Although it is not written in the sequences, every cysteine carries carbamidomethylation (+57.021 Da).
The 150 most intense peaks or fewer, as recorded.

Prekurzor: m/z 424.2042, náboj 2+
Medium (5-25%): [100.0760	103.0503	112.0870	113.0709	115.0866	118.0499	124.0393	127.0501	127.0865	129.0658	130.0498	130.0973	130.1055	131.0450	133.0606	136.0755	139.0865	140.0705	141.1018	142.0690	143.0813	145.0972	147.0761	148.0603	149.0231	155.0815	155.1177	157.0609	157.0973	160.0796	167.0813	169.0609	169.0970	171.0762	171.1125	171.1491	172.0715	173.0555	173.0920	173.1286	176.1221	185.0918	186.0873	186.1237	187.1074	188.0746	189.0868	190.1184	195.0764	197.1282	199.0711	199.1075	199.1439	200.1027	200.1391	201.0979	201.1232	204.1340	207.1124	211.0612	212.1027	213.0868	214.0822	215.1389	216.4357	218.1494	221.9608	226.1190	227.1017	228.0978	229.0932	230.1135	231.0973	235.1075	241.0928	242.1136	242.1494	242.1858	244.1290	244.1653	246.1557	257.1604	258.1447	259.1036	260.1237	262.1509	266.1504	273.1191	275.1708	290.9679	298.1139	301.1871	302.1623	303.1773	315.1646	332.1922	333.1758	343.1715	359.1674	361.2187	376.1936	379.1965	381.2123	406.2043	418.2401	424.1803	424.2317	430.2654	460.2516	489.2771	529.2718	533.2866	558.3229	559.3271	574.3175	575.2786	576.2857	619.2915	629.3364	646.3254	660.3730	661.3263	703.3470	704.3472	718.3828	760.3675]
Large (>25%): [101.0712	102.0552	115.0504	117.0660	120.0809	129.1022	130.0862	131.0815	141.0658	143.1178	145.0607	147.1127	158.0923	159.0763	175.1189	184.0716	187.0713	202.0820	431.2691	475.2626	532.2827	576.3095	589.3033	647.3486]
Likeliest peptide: SGGGGGGGSVR
Confidence: very high
Mods: none; Calculated monoisotopic mass: 846.3944 Da; Mass error: -0.6 ppm; Bonds covered: 9 of 10; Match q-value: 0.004; Protein match: Keratin, type I cytoskeletal 10 (Krt10, P02535); Residues: 17-27; Organism: Mus musculus; Neutral mass: 846.394 Da; Order taken from the database: S9-V10
Peak assignments:
* 175.1189 = y_1
* 361.2187 = y_3
* 418.2401 = y_4
* 475.2626 = y_5
* 532.2827 = y_6
* 589.3033 = y_7
* 646.3254 = y_8
* 703.3470 = y_9
* 760.3675 = y_10
* 145.0607 = b_2
* 202.0820 = b_3
* 259.1036 = b_4
* 158.0923 = y_1-NH3
* 257.1604 = y_2-NH3
* 343.1715 = y_9-H2O²⁺
* 127.0501 = b_2-H2O
* 184.0716 = b_3-H2O
* 241.0928 = b_4-H2O
* 298.1139 = b_5-H2O
* 117.0660 = a_2
* 172.0715 = int(GGG)
* 226.1190 = int(GSV-H2O)
* 229.0932 = int(GGGG)
* 244.1290 = int(GSV)
* 112.0870 = imm. R-NH3
* 176.1221 = y_1 isotope
* 533.2866 = y_6 isotope
* 704.3472 = y_9 isotope

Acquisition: Species listed for the study: Homo sapiens and Mus musculus. Conditions of this sample: strain: HEp3; material: tumor xenograft; health: head and neck squamous cell carcinoma; tumor state: dormant; extract: decellularized ECM-enriched insoluble fraction. The protein sample was treated with trypsin for digestion. Recorded on LTQ Orbitrap Velos.